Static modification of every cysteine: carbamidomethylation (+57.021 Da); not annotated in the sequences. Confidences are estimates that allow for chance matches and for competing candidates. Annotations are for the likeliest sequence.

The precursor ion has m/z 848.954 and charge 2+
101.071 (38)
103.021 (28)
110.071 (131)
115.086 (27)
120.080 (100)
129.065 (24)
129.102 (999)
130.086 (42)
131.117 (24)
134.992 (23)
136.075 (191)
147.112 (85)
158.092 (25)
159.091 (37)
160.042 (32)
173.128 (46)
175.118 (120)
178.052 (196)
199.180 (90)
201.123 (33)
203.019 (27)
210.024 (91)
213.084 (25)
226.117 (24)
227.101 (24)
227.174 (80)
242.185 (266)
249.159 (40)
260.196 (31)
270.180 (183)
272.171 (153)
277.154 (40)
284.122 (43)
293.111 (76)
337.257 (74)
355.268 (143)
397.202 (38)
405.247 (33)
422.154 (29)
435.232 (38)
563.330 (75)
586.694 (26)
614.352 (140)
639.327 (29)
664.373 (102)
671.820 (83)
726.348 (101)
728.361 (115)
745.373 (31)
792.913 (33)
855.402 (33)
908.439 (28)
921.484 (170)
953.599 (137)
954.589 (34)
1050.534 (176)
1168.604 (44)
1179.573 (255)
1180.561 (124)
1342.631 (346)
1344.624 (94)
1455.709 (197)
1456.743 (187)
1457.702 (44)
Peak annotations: 175.12: y1 +R, 272.17: y2 +P, 435.23: y3 +Y, 563.33: y4 +K, 664.37: y5 +T, 921.48: y7 +AW, 1050.53: y8 +E, 1179.57: y9 +E, 1342.63: y10 +Y, 671.82: y10++, 1455.71: y11 +I, 728.36: y11++, 242.19: b2 +LK, 355.27: b3 +I, 158.09: y1-NH3, 337.26: b3-H2O, 249.16: internal-IY-CO, 277.15: internal-IY, 293.11: internal-YE, 405.25: internal-KIY, 422.15: internal-YEE, 136.08: immonium Y, 159.09: immonium W
Best hit: LKIYEEAWTKYPR (0.99)
Mods: none | Chemical formula: C81H121N19O21 | Calculated monoisotopic mass: 1695.8984 Da | Share of listed intensity explained: 44% | Bond coverage: 10 of 12 | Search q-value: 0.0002 | Order not shown by the fragments: L1-K2, A7-W8

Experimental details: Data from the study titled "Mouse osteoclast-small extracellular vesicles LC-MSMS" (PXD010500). The sample under study is from Mus musculus. Experimental condition: strain: RAW264.7; material: small extracellular vesicles from maturing osteoclasts; treatment: RANKL 100 ng/mL and M-CSF 10 ng/mL; medium: alpha-MEM with 10% FBS; extract: 100,000 g pellet, tryptic digest. Protein cleavage by trypsin. Note that the instrument was Q Exactive.